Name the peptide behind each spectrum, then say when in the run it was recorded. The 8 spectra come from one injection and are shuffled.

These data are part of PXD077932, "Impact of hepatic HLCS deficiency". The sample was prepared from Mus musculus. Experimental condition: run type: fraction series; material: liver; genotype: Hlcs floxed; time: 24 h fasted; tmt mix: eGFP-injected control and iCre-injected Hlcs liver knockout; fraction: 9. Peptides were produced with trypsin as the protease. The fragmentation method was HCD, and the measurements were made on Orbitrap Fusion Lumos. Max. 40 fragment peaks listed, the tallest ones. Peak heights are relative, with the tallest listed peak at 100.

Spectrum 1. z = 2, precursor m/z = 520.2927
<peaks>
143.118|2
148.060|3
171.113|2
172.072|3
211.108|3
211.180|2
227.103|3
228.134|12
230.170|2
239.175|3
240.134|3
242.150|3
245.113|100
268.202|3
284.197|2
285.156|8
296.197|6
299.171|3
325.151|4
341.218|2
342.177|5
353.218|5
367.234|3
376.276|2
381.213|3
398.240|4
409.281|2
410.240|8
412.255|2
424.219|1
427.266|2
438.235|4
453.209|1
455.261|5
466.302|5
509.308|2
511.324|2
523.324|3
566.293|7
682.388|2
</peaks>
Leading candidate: VQLGLNGLPE (99%)
Identified fragments: internal LG-CO (143.118), y1 (148.060), internal LG (171.113), internal NG (172.072), b2-NH3 (211.108), y2-H2O (227.103), b2 (228.134), internal QL (242.150), y2 (245.113), internal LGL (284.197), internal GLN (285.156), internal QLG (299.171), b3 (341.218), internal GLNG (342.177), b4-NH3 (381.213), b4 (398.240), internal QLGL (412.255), b5 (511.324), b7 (682.388)
Elution time: 58.8 minutes

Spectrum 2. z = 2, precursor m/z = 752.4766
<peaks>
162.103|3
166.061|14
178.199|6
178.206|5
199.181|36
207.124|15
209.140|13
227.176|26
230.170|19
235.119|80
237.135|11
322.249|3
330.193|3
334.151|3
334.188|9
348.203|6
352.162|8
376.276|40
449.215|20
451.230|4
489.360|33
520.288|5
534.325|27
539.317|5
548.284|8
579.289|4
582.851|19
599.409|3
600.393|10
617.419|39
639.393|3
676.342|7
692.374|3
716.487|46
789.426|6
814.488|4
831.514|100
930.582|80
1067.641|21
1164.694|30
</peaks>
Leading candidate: LILPHVDVQLK(tmt) (99%)
Identified fragments: a2 (199.181), internal PH-CO (207.124), internal HV-CO (209.140), b2 (227.176), tag ion (230.170), internal PH (235.119), internal HV (237.135), b3-H2O (322.249), internal PHV (334.188), internal LPH (348.203), internal HVD (352.162), y1 (376.276), internal PHVD (449.215), internal HVDV (451.230), y2 (489.360), y7++ (534.325), internal PHVDV (548.284), y8++ (582.851), y3-H2O (599.409), y3-NH3 (600.393), y3 (617.419), y9++ (639.393), internal PHVDVQ (676.342), y4 (716.487), y5-NH3 (814.488), y5 (831.514), y6 (930.582), y7 (1067.641), y8 (1164.694)
Elution time: 60.6 minutes

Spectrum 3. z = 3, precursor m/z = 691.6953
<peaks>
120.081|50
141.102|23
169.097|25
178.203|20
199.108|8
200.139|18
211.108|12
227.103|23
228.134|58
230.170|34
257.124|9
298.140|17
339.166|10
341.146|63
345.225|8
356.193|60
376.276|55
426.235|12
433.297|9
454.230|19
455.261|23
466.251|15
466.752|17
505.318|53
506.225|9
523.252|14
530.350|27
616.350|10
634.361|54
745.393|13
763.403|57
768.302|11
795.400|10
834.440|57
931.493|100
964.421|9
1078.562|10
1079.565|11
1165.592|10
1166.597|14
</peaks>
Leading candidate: VQQVPENISFPAEEEK(tmt) (99%)
Identified fragments: immonium F (120.081), internal PA-CO (141.102), internal PA (169.097), internal PE-CO (199.108), a2 (200.139), b2-NH3 (211.108), internal PE (227.103), b2 (228.134), tag ion (230.170), internal QQ (257.124), internal PAE (298.140), b3-NH3 (339.166), internal PEN (341.146), b3 (356.193), y1 (376.276), internal QVPE (454.230), b4 (455.261), y6++ (466.251), y6++ iso1 (466.752), y2 (505.318), y3-H2O (616.350), y3 (634.361), y4-H2O (745.393), y4 (763.403), b7 (795.400), y5 (834.440), y6 (931.493), y7 (1078.562), y7 iso1 (1079.565), y8 (1165.592)
Elution time: 55.2 minutes

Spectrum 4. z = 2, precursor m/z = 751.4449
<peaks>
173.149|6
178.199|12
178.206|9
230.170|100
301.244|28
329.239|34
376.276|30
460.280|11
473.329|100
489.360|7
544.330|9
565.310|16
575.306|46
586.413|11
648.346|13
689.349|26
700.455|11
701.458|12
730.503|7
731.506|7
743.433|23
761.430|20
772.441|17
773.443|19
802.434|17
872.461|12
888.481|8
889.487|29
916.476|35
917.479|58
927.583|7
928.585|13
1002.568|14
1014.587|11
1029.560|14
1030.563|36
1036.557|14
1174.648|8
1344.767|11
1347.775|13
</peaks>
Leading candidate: (tmt)-VMDNLNLPK(tmt) (99%)
Identified fragments: tag ion (230.170), a1 (301.244), b1 (329.239), y1 (376.276), b2 (460.280), y2 (473.329), b3 (575.306), y3 (586.413), b4 (689.349), y4 (700.455), b5 (802.434), a6 (888.481), b6 (916.476), y6 (927.583), b7 (1029.560)
Elution time: 60.0 minutes

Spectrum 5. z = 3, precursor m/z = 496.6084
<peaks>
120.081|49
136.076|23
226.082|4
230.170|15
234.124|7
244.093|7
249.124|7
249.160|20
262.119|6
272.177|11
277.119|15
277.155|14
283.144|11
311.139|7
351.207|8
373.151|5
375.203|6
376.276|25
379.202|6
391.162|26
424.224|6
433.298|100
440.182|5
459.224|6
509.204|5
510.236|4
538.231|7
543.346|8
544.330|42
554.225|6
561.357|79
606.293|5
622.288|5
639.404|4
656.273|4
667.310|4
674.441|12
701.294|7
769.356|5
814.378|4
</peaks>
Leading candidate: IYFENFLQGK(tmt) (99%)
Identified fragments: immonium F (120.081), immonium Y (136.076), internal EN-H2O (226.082), tag ion (230.170), internal NF-CO (234.124), internal EN (244.093), internal FE-CO (249.124), a2 (249.160), internal NF (262.119), internal FE (277.119), b2 (277.155), internal YF-CO (283.144), internal YF (311.139), internal FEN-H2O (373.151), internal NFL (375.203), y1 (376.276), internal FEN (391.162), b3 (424.224), y2 (433.298), internal YFE (440.182), internal FENF (538.231), y3-H2O (543.346), y3-NH3 (544.330), internal YFEN (554.225), y3 (561.357), b5 (667.310), y4 (674.441), b6 (814.378)
Elution time: 66.9 minutes

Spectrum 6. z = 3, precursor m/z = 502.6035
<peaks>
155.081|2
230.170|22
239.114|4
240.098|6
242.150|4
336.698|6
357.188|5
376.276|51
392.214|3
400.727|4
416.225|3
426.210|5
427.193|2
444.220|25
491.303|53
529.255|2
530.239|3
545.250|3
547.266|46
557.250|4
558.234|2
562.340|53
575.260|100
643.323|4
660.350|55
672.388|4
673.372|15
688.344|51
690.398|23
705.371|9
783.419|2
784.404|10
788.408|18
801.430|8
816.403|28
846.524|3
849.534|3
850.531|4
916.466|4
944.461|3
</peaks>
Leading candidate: RAESMLQQADK(tmt) (99%)
Identified fragments: tag ion (230.170), internal LQ (242.150), y4-H2O++ (336.698), b3 (357.188), y1 (376.276), y5-H2O++ (400.727), a4 (416.225), b4-H2O (426.210), b4-NH3 (427.193), b4 (444.220), y2 (491.303), a5 (547.266), b5-H2O (557.250), b5-NH3 (558.234), y3 (562.340), b5 (575.260), a6 (660.350), y4-H2O (672.388), y4-NH3 (673.372), b6 (688.344), y4 (690.398), a7 (788.408), y5-NH3 (801.430), b7 (816.403), a8 (916.466), b8 (944.461)
Elution time: 30.0 minutes

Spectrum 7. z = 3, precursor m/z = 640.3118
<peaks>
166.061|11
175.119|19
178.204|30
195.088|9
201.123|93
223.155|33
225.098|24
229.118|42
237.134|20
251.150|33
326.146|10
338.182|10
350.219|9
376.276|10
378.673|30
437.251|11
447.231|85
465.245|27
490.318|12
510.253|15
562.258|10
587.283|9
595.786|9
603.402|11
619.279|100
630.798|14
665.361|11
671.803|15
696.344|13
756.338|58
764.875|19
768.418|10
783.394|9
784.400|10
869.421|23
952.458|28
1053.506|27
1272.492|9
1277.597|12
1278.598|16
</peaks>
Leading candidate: DLVHLSHTM(ox)LHGDGTNR (98%)
Identified fragments: y1 (175.119), internal HG (195.088), a2 (201.123), internal HL-CO (223.155), internal SH (225.098), b2 (229.118), internal VH (237.134), internal HL (251.150), internal SHT (326.146), internal HLS (338.182), internal LVH (350.219), y7++ (378.673), a4 (437.251), y4 (447.231), b4 (465.245), y5 (562.258), y6 (619.279), b6 (665.361), y7 (756.338), y8 (869.421), y9-CH4SO (952.458), y10-CH4SO (1053.506), y12-CH4SO (1277.597), y12-CH4SO iso1 (1278.598)
Elution time: 31.3 minutes

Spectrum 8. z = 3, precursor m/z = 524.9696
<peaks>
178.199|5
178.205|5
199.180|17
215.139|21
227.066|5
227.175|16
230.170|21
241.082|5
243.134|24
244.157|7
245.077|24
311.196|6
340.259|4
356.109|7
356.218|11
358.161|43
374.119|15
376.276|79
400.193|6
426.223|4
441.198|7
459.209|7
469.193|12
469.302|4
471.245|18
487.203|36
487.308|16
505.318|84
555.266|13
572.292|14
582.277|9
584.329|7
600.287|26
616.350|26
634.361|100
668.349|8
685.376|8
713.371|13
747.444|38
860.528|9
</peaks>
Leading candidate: LEDEILLLEEK(tmt) (99%)
Identified fragments: internal IL-CO (199.180), a2 (215.139), internal ED-H2O (227.066), internal IL (227.175), tag ion (230.170), b2 (243.134), y2-H2O++ (244.157), internal ED (245.077), internal ILL (340.259), internal EDE-H2O (356.109), internal EIL (356.218), b3 (358.161), internal EDE (374.119), y1 (376.276), a4 (459.209), b4-H2O (469.193), internal EILL (469.302), internal DEIL (471.245), b4 (487.203), y6++ (487.308), y2 (505.318), a5 (572.292), b5-H2O (582.277), b5 (600.287), y3-H2O (616.350), y3 (634.361), a6 (685.376), b6 (713.371), y4 (747.444), y5 (860.528)
Elution time: 65.7 minutes